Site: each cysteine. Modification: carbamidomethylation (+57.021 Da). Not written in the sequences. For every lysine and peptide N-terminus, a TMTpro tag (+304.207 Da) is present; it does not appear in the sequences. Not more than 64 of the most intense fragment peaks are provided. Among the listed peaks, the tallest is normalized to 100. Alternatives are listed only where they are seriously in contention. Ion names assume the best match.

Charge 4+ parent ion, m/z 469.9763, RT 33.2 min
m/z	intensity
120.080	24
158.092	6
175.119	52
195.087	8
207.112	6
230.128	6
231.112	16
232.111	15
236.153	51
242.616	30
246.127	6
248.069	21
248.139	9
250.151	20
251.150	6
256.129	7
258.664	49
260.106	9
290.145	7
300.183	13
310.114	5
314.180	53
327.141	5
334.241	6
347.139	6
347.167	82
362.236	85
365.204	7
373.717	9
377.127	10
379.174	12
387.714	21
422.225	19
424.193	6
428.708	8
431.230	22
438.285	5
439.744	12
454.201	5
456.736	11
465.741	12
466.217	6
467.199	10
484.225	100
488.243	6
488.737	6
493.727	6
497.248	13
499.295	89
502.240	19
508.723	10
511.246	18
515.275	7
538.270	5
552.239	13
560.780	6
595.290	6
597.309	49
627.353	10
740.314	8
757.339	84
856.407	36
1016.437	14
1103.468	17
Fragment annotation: 175.119 y1; 290.145 y2; 347.167 y3; 484.225 y4; 242.616 y4++; 597.309 y5; 757.339 y6; 379.174 y6++; 856.407 y7; 428.708 y7++; 1016.437 y8; 508.723 y8++; 1103.468 y9; 552.239 y9++; 362.236 b1; 499.295 b2; 250.151 b2++; 627.353 b3; 314.180 b3++; 387.714 b4++; 431.230 b5++; 511.246 b6++; 560.780 b7++; 158.092 y1-NH3; 466.217 y4-H2O; 467.199 y4-NH3; 740.314 y6-NH3; 422.225 b5-H2O++; 502.240 b6-H2O++; 334.241 a1; 195.087 int. HG; 232.111 int. CV-CO; 248.069 int. SC; 251.150 int. LH; 260.106 int. CV; 310.114 int. HGD; 347.139 int. SCV; 120.080 imm F
Assignment: GHQFSCVCLHGDR
P(correct): 99%
Competing matches: n/a
Elemental formula: C72[13C]7H122N24[15N]2O23S2
Monoisotopic mass: 1875.8793 Da
Precursor error: -1.7 ppm
Explained intensity: 77%
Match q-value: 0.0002
From protein: ATP-dependent RNA helicase DDX1 (DDX1, Q92499)
Species: Homo sapiens
Observed mass: 1875.876 Da

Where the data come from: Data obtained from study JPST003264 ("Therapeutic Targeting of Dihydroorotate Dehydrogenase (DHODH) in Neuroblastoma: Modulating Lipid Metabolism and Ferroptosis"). Material from Homo sapiens was analysed. The sample: strain: SK-N-BE(2)C; material: cells; medium: DMEM with 10% fetal bovine serum; mixed conditions: Regorafenib vs DMSO vehicle, DHODH shRNA knockdown vs LacZ control; fraction: fraction 7. Enzymatic digestion was performed using trypsin. The peptide ions were fragmented by HCD; the mass spectrometer was Orbitrap Fusion Lumos.